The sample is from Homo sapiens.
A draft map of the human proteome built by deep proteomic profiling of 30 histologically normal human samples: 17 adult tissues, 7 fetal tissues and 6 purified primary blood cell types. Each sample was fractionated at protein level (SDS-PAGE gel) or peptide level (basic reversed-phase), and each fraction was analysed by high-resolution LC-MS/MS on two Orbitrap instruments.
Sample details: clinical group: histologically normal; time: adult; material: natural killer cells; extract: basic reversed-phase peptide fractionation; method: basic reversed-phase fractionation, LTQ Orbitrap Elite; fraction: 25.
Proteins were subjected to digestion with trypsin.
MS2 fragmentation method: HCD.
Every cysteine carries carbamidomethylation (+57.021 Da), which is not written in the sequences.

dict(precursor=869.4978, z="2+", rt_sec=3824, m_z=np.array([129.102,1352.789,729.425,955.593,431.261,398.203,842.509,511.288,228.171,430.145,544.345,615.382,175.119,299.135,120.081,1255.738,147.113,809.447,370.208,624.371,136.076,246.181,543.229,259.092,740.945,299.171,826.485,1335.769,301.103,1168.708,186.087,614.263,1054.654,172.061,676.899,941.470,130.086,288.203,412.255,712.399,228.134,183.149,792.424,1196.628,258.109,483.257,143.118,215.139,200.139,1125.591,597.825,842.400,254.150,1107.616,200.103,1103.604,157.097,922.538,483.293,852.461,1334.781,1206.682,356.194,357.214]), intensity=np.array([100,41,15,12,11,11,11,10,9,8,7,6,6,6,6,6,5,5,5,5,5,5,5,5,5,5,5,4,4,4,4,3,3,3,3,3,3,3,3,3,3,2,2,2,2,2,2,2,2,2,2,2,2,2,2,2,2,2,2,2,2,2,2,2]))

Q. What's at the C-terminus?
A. Residue: lysine (K).

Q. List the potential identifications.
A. [Carbamyl]-DVKPSNVLINALGQVK - 99%

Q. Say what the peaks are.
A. 147.113 = y1; 246.181 = y2; 431.261 = y4; 544.345 = y5; 615.382 = y6; 729.425 = y7; 842.509 = y8; 955.593 = y9; 1054.654 = y10; 1168.708 = y11; 1255.738 = y12; 1352.789 = y13; 676.899 = y13²⁺; 740.945 = y14²⁺; 258.109 = b2; 483.257 = b4; 597.825 = b11²⁺; 129.102 = y1-H2O; 130.086 = y1-NH3; 228.171 = y2-H2O; 357.214 = y3-NH3; 712.399 = y7-NH3; 1334.781 = y13-H2O; 1335.769 = y13-NH3; 299.135 = internal PSN; 299.171 = internal INA; 356.194 = internal NALG; 370.208 = internal ALGQ; 398.203 = internal PSNV; 412.255 = internal VKPS; 511.288 = internal PSNVL; 624.371 = internal PSNVLI

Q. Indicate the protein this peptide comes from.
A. Dual specificity mitogen-activated protein kinase kinase 6 (MAP2K6, P52564), residues 179 to 194.